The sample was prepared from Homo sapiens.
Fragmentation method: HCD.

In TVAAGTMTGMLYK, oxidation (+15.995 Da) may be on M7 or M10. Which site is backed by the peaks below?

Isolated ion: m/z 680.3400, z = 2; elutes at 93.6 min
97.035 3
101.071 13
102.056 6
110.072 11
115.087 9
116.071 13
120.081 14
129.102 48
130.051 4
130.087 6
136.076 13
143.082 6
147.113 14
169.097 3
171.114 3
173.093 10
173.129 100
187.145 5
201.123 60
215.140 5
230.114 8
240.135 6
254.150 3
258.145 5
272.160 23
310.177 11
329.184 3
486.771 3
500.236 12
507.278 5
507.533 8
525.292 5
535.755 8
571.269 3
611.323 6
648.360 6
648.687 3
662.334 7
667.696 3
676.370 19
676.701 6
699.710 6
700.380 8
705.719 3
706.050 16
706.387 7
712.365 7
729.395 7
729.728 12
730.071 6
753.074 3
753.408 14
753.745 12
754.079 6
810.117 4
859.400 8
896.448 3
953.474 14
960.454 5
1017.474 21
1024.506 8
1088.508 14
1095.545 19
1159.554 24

The signal assigned to y5 at 611.323 and y6 at 712.365 is compatible with M7 and not with M10. The modified site is M7, giving TVAAGTM(ox)TGMLYK.

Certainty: confident
Peak labels: y1 at 147.113; y2 at 310.177; y5 at 611.323; y6 at 712.365; y7 at 859.400; y8 at 960.454; y9 at 1017.474; y10 at 1088.508; y11 at 1159.554; b2 at 201.123; b3 at 272.160; y1-H2O at 129.102; y1-NH3 at 130.087; y9-CH4SO at 953.474; y9-H2O++ at 500.236; y10-H2O++ at 535.755; y11-CH4SO at 1095.545; y11-H2O++ at 571.269; b3-H2O at 254.150; a2 at 173.129; internal AA-CO at 115.087; internal AA at 143.082; internal VA at 171.114; internal AGT at 230.114; immonium Y at 136.076